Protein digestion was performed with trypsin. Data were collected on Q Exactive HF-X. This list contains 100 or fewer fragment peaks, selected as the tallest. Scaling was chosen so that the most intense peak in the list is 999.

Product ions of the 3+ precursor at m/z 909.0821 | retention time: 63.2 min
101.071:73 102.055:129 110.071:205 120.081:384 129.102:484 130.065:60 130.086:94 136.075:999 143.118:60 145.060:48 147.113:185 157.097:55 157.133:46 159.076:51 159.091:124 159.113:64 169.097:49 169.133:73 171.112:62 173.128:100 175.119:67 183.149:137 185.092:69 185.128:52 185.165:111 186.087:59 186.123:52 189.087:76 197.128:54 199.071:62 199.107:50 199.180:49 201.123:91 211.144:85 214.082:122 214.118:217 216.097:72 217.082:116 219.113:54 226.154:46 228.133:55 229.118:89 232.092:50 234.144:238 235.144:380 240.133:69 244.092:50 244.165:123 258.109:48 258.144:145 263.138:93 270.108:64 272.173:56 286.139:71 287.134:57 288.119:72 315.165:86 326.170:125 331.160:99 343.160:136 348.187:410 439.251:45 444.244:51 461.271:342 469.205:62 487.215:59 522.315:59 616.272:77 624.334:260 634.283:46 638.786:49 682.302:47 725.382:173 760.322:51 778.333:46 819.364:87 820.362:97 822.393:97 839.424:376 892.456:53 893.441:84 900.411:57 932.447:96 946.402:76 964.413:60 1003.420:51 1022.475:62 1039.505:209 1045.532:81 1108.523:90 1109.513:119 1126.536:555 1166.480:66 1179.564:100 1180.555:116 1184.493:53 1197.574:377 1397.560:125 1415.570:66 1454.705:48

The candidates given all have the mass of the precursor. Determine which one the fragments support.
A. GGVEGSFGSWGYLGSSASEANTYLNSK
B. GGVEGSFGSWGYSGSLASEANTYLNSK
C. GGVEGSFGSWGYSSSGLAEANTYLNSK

Result: B, GGVEGSFGSWGYSGSLASEANTYLNSK. Matches (b and y ions) = 17 for A, 19 for B and 16 for C.

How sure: secure, 99%
Fragment annotation:
- 102.06: imm. E
- 120.08: imm. F
- 129.10: y1-H2O
- 130.09: y1-NH3
- 136.08: imm. Y
- 145.06: GS internal
- 147.11: y1
- 157.10: GV internal
- 157.13: LA-CO internal
- 159.08: AS internal
- 159.09: imm. W
- 173.13: SL-CO internal
- 185.13: LA internal
- 186.09: AN internal
- 186.12: a3
- 189.09: SE-CO internal
- 199.07: SE-H2O internal
- 201.12: SL internal
- 214.08: SGS-H2O internal
- 214.12: b3
- 216.10: NT internal
- 217.08: SE internal
- 228.13: LN internal
- 229.12: VE internal
- 232.09: SGS internal
- 234.14: y2
- 240.13: GSL-H2O internal
- 258.14: GSL internal
- 270.11: ASE-H2O internal
- 286.14: GVE internal
- 287.13: ANT internal
- 288.12: ASE internal
- 315.17: a4
- 331.16: y3-NH3
- 343.16: b4
- 348.19: y3
- 444.24: y4-NH3
- 461.27: y4
- 469.21: b6-H2O
- 487.22: b6
- 616.27: b7-H2O
- 624.33: y5
- 634.28: b7
- 725.38: y6
- 760.32: b9-H2O
- 778.33: b9
- 822.39: y7-NH3
- 839.42: y7
- 892.46: y8-H2O
- 893.44: y8-NH3
- 946.40: b10-H2O
- 964.41: b10
- 1003.42: b11-H2O
- 1022.48: y9-NH3
- 1039.51: y9
- 1108.52: y10-H2O
- 1109.51: y10-NH3
- 1126.54: y10
- 1166.48: b12-H2O
- 1179.56: y11-H2O
- 1180.56: y11-NH3
- 1184.49: b12
- 1197.57: y11
- 1397.56: b15-H2O
- 1415.57: b15
- 1454.71: y14